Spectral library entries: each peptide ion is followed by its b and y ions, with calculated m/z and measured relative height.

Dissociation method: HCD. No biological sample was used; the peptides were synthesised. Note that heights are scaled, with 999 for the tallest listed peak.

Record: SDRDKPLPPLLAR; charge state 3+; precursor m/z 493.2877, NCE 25
175.119/10 (y1)|203.066/3 (b2)|246.156/3 (y2)|285.192/42 (y5++)|301.648/9 (b5++)|333.719/999 (y6++)|350.175/96 (b6++)|359.167/5 (b3)
359.240/12 (y3)|406.717/363 (b7++)|438.787/12 (y8++)|455.243/249 (b8++)|472.324/28 (y4)|474.194/38 (b4)|502.834/5 (y9++)|503.769/16 (b9++)
560.311/14 (b10++)|569.377/383 (y5)|602.289/87 (b5)|616.854/6 (b11++)|652.372/7 (b12++)|666.430/436 (y6)|699.342/23 (b6)|779.514/13 (y7)
812.426/344 (b7)|876.567/9 (y8)

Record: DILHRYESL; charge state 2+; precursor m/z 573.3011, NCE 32
110.071/595 (immonium H)|132.102/361 (y1)|219.134/368 (y2)|229.118/854 (b2)|318.185/126 (b5++)|342.202/35 (b3)|348.177/12 (y3)|399.716/70 (b6++)
402.704/999 (y6++)|459.246/360 (y7++)|464.238/265 (b7++)|479.261/70 (b4)|507.754/86 (b8++)|511.240/12 (y4)|515.788/33 (y8++)

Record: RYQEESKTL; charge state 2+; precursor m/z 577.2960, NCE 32
132.102/109 (y1)|233.150/552 (y2)|320.172/56 (b2)|361.245/82 (y3)|448.230/97 (b3)|511.749/663 (b8++)|706.315/728 (b5)|793.348/921 (b6)
921.442/999 (b7)

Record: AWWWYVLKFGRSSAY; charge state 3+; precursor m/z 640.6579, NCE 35
182.081/999 (y1)|253.118/157 (y2)|258.124/289 (b2)|458.238/115 (y8++)|564.314/51 (y10++)|640.305/855 (y6)|640.834/326 (b9++)|645.846/193 (y11++)
738.885/246 (y12++)|787.373/404 (y7)|831.925/359 (y13++)|915.468/315 (y8)|1028.552/308 (y9)|1127.621/233 (y10)|1290.684/211 (y11)

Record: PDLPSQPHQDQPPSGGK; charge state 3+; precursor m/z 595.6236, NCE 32
147.113/35 (y1)|204.134/34 (y2)|213.087/998 (b2)|261.156/47 (y3)|326.171/278 (b3)|348.188/18 (y4)|423.224/18 (b4)|436.717/15 (b8++)
445.241/80 (y5)|500.746/9 (b9++)|525.752/51 (y10++)|542.293/382 (y6)|558.259/4 (b10++)|574.278/223 (y11++)|622.289/22 (b11++)|638.307/52 (y12++)
638.314/52 (b6)|670.352/114 (y7)|681.823/100 (y13++)|730.350/999 (y14++)|785.379/74 (y8)|786.892/228 (y15++)|844.405/160 (y16++)|913.437/77 (y9)
1050.496/38 (y10)|1147.549/233 (y11)|1243.570/5 (b11)|1362.640/8 (y13)

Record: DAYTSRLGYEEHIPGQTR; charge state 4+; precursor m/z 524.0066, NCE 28
175.119/109 (y1)|187.071/256 (b2)|279.653/167 (y5++)|336.195/17 (y6++)|347.661/10 (b6++)|350.135/25 (b3)|404.725/31 (y7++)|461.247/30 (y4)
469.246/38 (y8++)|519.271/157 (y13+++)|533.767/37 (y9++)|548.281/148 (y14+++)|558.299/999 (y5)|581.964/520 (y15+++)|636.318/839 (y16+++)|643.810/22 (y11++)
659.997/40 (y17+++)|671.383/88 (y6)|711.818/28 (b12++)

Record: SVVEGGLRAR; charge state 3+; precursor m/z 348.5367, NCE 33
175.119/364 (y1)|187.108/145 (b2)|201.632/6 (y3++)|246.156/87 (y2)|258.174/8 (y4++)|286.176/6 (b3)|286.685/29 (y5++)|315.196/461 (y6++)
379.717/403 (y7++)|429.251/999 (y8++)|478.785/36 (y9++)|515.341/7 (y4)|572.363/38 (y5)|629.384/119 (y6)|758.427/74 (y7)

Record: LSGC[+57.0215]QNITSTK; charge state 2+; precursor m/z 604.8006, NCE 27
147.113/114 (y1)|201.123/484 (b2)|248.160/159 (y2)|258.145/37 (b3)|275.166/53 (y5++)|335.193/387 (y3)|396.217/21 (y7++)|418.175/67 (b4)
436.240/638 (y4)|476.232/276 (y8++)|504.743/351 (y9++)|546.234/42 (b5)|548.259/641 (y10++)|549.324/156 (y5)|660.277/100 (b6)|663.367/378 (y6)
773.361/78 (b7)|791.426/477 (y7)|874.409/29 (b8)|951.456/187 (y8)|961.441/16 (b9)|1008.478/999 (y9)|1062.488/13 (b10)|1095.510/619 (y10)

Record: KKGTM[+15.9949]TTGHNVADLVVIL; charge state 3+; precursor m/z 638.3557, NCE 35
129.102/280 (b2++)|132.102/173 (y1)|245.186/370 (y2)|257.197/20 (b2)|479.742/20 (b9++)|536.764/122 (b10++)|586.298/187 (b11++)|621.817/126 (b12++)
679.330/988 (b13++)|735.872/999 (b14++)|785.406/720 (b15++)|834.941/224 (b16++)|958.477/24 (b9)

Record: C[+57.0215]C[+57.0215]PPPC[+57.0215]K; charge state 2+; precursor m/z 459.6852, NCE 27
147.113/59 (y1)|299.655/59 (y5++)|321.069/314 (b2)|379.670/48 (y6++)|404.196/134 (y3)|501.249/165 (y4)|598.302/999 (y5)|758.332/48 (y6)

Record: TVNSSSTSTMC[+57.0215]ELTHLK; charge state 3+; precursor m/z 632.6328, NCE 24
147.113/28 (y1)|201.123/301 (b2)|260.197/12 (y2)|315.166/26 (b3)|397.256/11 (y3)|402.198/9 (b4)|498.303/28 (y4)|660.818/12 (y11++)
704.334/46 (y12++)|740.430/8 (y6)|747.850/109 (y13++)|791.366/138 (y14++)|848.387/999 (y15++)|897.922/13 (y16++)|900.461/44 (y7)|1031.501/9 (y8)
1132.549/24 (y9)|1219.581/26 (y10)|1407.661/10 (y12)

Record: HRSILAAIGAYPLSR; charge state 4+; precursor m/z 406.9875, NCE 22
175.119/17 (y1)|236.648/477 (y4++)|262.151/58 (y2)|307.187/11 (b9+++)|318.179/53 (y5++)|330.866/3 (b10+++)|339.706/43 (b6++)|375.224/284 (b7++)
375.235/284 (y3)|431.767/125 (b8++)|455.266/20 (b13+++)|460.277/999 (b9++)|472.288/946 (y4)|495.796/553 (b10++)|577.327/48 (b11++)|607.367/7 (b5)
635.351/45 (y5)|678.405/21 (b6)|706.388/4 (y6)|749.442/102 (b7)|763.410/10 (y7)|862.526/4 (b8)|919.547/43 (b9)|990.584/62 (b10)